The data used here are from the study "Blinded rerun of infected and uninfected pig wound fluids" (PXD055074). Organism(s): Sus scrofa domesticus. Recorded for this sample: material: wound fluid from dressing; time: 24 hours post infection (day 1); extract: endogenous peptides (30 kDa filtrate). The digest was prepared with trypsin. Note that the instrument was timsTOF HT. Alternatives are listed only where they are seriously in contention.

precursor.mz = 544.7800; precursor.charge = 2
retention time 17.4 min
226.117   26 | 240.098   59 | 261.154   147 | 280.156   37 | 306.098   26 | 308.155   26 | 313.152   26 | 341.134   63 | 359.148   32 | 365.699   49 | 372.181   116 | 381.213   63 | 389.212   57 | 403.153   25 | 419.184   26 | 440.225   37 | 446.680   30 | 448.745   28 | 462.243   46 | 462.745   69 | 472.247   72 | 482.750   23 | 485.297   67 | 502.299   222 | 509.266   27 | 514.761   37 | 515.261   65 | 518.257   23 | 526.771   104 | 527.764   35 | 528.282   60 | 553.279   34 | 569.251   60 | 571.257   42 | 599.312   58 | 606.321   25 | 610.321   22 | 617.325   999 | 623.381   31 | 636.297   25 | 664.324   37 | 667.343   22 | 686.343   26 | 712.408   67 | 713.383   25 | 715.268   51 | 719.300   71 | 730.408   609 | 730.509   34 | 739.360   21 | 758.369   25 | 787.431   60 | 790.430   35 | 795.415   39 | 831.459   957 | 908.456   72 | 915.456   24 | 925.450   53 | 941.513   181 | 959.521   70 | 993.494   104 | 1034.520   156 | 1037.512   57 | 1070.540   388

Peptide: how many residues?
It contains 10 residues.

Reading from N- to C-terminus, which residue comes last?
It is lysine (K).

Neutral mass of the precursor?
1087.545 Da. Working: subtract the proton mass 1.00728 from the m/z, then multiply by 2.

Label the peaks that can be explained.
617.325 y6
831.459 y8
730.408 y7
502.299 y5
941.513 y9-H2O
261.154 y3
372.181 y4-NH3
472.247 b4
959.521 y9
712.408 y7-H2O
569.251 b5-H2O
240.098 b2-H2O
599.312 y6-H2O
389.212 y4
713.383 y7-NH3

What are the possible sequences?
1) (+42.01)-SQTLDLQGGK	almost certain, 99%

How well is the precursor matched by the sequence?
Theoretical m/z 544.7828; mass error -5.1 ppm.

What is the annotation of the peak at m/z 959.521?
mz=959.521; ion=y9; description=the last 9 residues (QTLDLQGGK), charge 1+

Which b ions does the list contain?
b4.

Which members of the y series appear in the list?
y3, y4, y5, y6, y7, y8 and y9.